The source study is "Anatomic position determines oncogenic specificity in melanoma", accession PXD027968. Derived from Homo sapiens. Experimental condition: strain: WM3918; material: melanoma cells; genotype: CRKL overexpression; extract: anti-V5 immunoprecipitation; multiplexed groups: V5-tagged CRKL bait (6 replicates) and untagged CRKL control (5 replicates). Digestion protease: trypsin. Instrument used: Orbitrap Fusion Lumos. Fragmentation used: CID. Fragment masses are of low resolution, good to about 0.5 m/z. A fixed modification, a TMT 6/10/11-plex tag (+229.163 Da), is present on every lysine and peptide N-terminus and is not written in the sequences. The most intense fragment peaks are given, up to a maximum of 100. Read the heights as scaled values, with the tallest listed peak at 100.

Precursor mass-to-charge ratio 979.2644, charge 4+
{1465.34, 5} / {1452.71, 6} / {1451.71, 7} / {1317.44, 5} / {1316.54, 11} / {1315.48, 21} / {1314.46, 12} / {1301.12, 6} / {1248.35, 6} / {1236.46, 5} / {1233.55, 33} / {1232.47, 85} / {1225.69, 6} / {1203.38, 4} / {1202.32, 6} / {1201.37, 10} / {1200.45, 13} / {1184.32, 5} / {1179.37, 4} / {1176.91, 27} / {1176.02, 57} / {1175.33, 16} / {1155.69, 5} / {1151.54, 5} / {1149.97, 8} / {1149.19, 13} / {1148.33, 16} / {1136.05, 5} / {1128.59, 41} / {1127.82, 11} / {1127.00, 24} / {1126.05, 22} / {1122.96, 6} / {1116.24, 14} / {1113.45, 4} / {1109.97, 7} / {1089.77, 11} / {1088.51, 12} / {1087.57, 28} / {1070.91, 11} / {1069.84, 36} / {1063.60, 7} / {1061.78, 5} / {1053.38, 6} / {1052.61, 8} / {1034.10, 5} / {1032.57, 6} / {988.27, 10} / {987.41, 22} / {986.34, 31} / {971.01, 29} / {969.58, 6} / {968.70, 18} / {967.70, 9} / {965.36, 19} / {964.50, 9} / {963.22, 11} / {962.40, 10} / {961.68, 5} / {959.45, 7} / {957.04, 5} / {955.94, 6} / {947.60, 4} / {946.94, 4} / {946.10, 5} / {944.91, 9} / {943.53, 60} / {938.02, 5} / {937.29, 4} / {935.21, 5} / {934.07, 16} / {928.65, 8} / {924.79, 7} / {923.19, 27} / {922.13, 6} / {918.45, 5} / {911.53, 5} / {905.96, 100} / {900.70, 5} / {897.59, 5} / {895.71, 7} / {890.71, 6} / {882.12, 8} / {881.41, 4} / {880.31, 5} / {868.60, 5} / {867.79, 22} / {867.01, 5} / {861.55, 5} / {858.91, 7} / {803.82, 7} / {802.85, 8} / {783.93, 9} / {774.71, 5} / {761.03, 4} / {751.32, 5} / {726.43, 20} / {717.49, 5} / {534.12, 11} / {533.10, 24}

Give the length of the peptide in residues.
Its length is 34 residues.

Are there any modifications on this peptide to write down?
The answer is no.

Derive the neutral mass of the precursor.
Applying (m/z − 1.00728) × 4 yields 3913.028 Da.

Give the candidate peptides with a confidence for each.
LASASTWSDGGSVRPSYWLVLHNLTPQIDGSTLR
How sure: very strong

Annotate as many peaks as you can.
533.10 -> y5, 986.34 -> y9, 1087.57 -> y10, 1200.45 -> y11, 1314.46 -> y12, 1451.71 -> y13, 726.43 -> y13++, 1063.60 -> y18++, 1155.69 -> y20++, 1148.33 -> b9, 802.85 -> b14++, 1069.84 -> b18++, 1126.05 -> b19++, 1175.33 -> b20++, 1232.47 -> b21++, 1089.77 -> b28+++, 534.12 -> y5 M+1, 987.41 -> y9 M+1, 1088.51 -> y10 M+1, 1149.19 -> b9 M+1, 1201.37 -> y11 M+1, 1452.71 -> y13 M+1